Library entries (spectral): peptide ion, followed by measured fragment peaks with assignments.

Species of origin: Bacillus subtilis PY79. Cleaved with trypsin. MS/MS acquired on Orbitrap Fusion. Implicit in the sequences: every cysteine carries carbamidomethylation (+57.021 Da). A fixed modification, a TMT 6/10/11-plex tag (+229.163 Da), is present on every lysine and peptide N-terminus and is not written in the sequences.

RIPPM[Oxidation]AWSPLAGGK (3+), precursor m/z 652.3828
1733.008 : 25;
1145.741 : 17;
1120.652 : 20 = b8-CH4SO;
1102.643 : 37;
1092.653 : 97;
1033.620 : 57 = b7-CH4SO;
1005.621 : 104;
883.529 : 45;
881.510 : 77;
858.526 : 35 = y7;
847.539 : 27 = b6-CH4SO;
830.511 : 16;
819.544 : 21;
784.461 : 21;
771.495 : 138 = y6;
674.443 : 58 = y5;
637.389 : 34;
620.363 : 21;
561.357 : 144 = y4;
560.830 : 27;
549.312 : 12 = b7(2+);
535.314 : 24;
520.345 : 19;
513.338 : 13;
499.357 : 11 = b2;
493.348 : 16;
492.312 : 27;
490.319 : 100 = y3;
482.330 : 18 = b2-NH3;
471.362 : 13 = a2;
446.308 : 20;
433.299 : 35 = y2;
424.273 : 20;
418.276 : 32;
416.261 : 20;
410.276 : 15;
405.359 : 55;
401.272 : 13;
386.272 : 17 = b1;
376.277 : 83 = y1;
374.757 : 12;
360.271 : 12;
360.234 : 17;
318.187 : 14;
304.208 : 57;
288.213 : 66;
264.176 : 20;
260.218 : 20;
259.266 : 978;
248.181 : 999;
236.184 : 12;
230.171 : 181 = whole tag;
220.186 : 243;
211.144 : 22;
202.176 : 24;
188.160 : 30;
183.149 : 43;
178.236 : 20;
176.160 : 23;
159.092 : 49 = imm(W);
136.076 : 18;
132.077 : 21;
120.081 : 21;
110.071 : 79
Confidence: 99%

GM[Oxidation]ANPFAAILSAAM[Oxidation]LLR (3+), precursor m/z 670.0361
1206.618 : 40;
1081.677 : 91 = y11-CH4SO;
1010.640 : 94 = y10-CH4SO;
1005.506 : 155 = b8;
962.491 : 23;
941.508 : 64 = b8-CH4SO;
939.603 : 96 = y9-CH4SO;
934.470 : 197 = b7;
890.517 : 74 = y8;
870.471 : 48 = b7-CH4SO;
863.432 : 179 = b6;
846.405 : 25 = b6-NH3;
835.437 : 203 = a6;
826.518 : 260 = y8-CH4SO;
818.410 : 100;
812.527 : 74;
799.436 : 33 = b6-CH4SO;
777.432 : 94 = y7;
762.379 : 32;
756.441 : 37;
716.362 : 220 = b5;
713.433 : 287 = y7-CH4SO;
699.441 : 92;
690.400 : 32 = y6;
643.355 : 28;
628.405 : 54;
626.403 : 81 = y6-CH4SO;
619.361 : 34 = y5;
619.310 : 999 = b4;
591.316 : 50 = a4;
575.399 : 18;
574.287 : 122;
555.364 : 70 = y5-CH4SO;
555.311 : 165 = b4-CH4SO;
545.411 : 83;
529.335 : 41;
527.319 : 25;
505.266 : 43 = b3;
484.327 : 14 = y4-CH4SO;
457.302 : 14;
448.217 : 17;
434.229 : 51 = b2;
416.251 : 25;
401.289 : 29 = y3;
376.277 : 31;
344.688 : 15;
316.167 : 45 = int PFA;
313.152 : 25;
271.177 : 16 = y2-NH3;
261.269 : 396;
259.265 : 228;
256.166 : 13 = int AAI;
248.182 : 101;
245.129 : 35;
230.171 : 59 = whole tag;
217.134 : 143;
201.124 : 16;
199.181 : 16;
186.088 : 21;
175.120 : 72 = y1;
158.093 : 18 = y1-NH3;
157.134 : 14;
133.086 : 16;
120.081 : 56 = imm(F)
Confidence: 99%